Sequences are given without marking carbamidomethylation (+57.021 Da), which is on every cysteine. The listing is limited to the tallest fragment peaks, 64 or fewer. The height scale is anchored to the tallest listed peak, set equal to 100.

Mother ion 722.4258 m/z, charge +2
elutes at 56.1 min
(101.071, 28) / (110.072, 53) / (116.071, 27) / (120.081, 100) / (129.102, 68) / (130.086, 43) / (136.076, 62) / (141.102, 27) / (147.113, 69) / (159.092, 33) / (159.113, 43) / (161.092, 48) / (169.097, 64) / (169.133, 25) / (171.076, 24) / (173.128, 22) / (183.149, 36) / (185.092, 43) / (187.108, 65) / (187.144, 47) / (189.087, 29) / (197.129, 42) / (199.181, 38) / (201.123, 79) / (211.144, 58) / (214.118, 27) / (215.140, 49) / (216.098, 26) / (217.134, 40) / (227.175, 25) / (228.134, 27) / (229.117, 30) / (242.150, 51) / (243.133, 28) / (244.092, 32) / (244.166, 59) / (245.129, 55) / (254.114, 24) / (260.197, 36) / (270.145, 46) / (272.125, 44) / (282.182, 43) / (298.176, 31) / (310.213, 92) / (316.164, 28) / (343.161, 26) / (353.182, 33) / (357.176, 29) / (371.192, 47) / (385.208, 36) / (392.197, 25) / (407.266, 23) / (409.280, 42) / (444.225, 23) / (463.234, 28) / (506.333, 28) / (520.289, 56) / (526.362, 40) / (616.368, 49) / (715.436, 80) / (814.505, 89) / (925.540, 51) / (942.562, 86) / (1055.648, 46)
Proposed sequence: VSTTLQVVNELLK [high]
Monoisotopic mass: 1442.8344 Da; Error: +1.8 ppm; Bond coverage: 8 of 12; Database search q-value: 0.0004; Source protein: Elongation factor 3A (YEF3, P16521); Residues: 338-350; Protein's organism: Saccharomyces cerevisiae; Precursor neutral mass: 1442.837 Da; Order not fixed by the main ion series: V1-S2, N9-L11
Assignments:
(101.071, 28) [immonium Q] / (110.072, 53) [?] / (116.071, 27) [?] / (120.081, 100) [?] / (129.102, 68) [y1-H2O] / (130.086, 43) [y1-NH3] / (136.076, 62) [?] / (141.102, 27) [?] / (147.113, 69) [y1] / (159.092, 33) [?] / (159.113, 43) [a2] / (161.092, 48) [?] / (169.097, 64) [b2-H2O] / (169.133, 25) [?] / (171.076, 24) [?] / (173.128, 22) [?] / (183.149, 36) [?] / (185.092, 43) [?] / (187.108, 65) [b2] / (187.144, 47) [?] / (189.087, 29) [?] / (197.129, 42) [?] / (199.181, 38) [?] / (201.123, 79) [?] / (211.144, 58) [?] / (214.118, 27) [?] / (215.140, 49) [?] / (216.098, 26) [?] / (217.134, 40) [?] / (227.175, 25) [?] / (228.134, 27) [?] / (229.117, 30) [?] / (242.150, 51) [?] / (243.133, 28) [?] / (244.092, 32) [?] / (244.166, 59) [?] / (245.129, 55) [?] / (254.114, 24) [?] / (260.197, 36) [y2] / (270.145, 46) [b3-H2O] / (272.125, 44) [?] / (282.182, 43) [?] / (298.176, 31) [?] / (310.213, 92) [?] / (316.164, 28) [?] / (343.161, 26) [VNE internal] / (353.182, 33) [?] / (357.176, 29) [NEL internal] / (371.192, 47) [b4-H2O] / (385.208, 36) [?] / (392.197, 25) [?] / (407.266, 23) [?] / (409.280, 42) [?] / (444.225, 23) [?] / (463.234, 28) [?] / (506.333, 28) [?] / (520.289, 56) [?] / (526.362, 40) [?] / (616.368, 49) [y5] / (715.436, 80) [y6] / (814.505, 89) [y7] / (925.540, 51) [y8-NH3] / (942.562, 86) [y8] / (1055.648, 46) [y9]

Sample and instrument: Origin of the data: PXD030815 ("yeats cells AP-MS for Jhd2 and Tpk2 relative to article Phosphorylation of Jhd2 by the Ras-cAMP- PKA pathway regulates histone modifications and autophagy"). The sample derives from Saccharomyces cerevisiae. Enzyme: trypsin. The peptide ions were fragmented by HCD; the mass spectrometer was Q Exactive HF.